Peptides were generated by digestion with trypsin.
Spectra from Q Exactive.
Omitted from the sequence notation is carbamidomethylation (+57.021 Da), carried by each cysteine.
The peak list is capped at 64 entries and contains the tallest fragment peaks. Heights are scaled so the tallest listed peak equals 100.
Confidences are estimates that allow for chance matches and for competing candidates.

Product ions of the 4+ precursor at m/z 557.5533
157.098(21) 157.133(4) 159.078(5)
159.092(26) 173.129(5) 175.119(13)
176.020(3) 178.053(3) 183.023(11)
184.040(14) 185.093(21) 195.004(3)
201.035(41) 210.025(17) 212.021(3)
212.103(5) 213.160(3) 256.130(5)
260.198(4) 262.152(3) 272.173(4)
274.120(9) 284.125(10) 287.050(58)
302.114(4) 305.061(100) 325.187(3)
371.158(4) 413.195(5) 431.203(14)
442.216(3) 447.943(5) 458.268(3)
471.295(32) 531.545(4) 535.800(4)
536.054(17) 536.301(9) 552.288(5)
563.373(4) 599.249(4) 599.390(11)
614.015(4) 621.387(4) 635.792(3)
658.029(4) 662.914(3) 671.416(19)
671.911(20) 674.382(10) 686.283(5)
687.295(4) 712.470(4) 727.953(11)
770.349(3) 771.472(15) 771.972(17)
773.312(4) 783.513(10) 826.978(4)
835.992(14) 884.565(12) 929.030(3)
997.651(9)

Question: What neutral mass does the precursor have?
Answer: A neutral mass of 2226.184 Da follows from (m/z − 1.00728) × 4.

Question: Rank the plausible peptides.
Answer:
1) SPADWESITDKLTALKPNIK, very strong

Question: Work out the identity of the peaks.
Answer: 157.10 (a_2) | 159.09 (immonium W) | 185.09 (b_2) | 256.13 (b_3) | 260.20 (y_2) | 284.13 (internal PAD) | 325.19 (internal PNI) | 371.16 (b_4) | 447.94 (y_12 3+) | 471.30 (y_4) | 535.80 (y_19 4+) | 563.37 (y_10 2+) | 599.25 (internal PADWE) | 599.39 (y_5) | 658.03 (y_17 3+) | 671.42 (y_12 2+) | 686.28 (b_6) | 712.47 (y_6) | 727.95 (y_13 2+) | 771.47 (y_14 2+) | 771.97 (y_14 2+ M+1) | 773.31 (b_7) | 783.51 (y_7) | 826.98 (y_15-H2O 2+) | 835.99 (y_15 2+) | 884.57 (y_8) | 929.03 (y_16 2+) | 997.65 (y_9)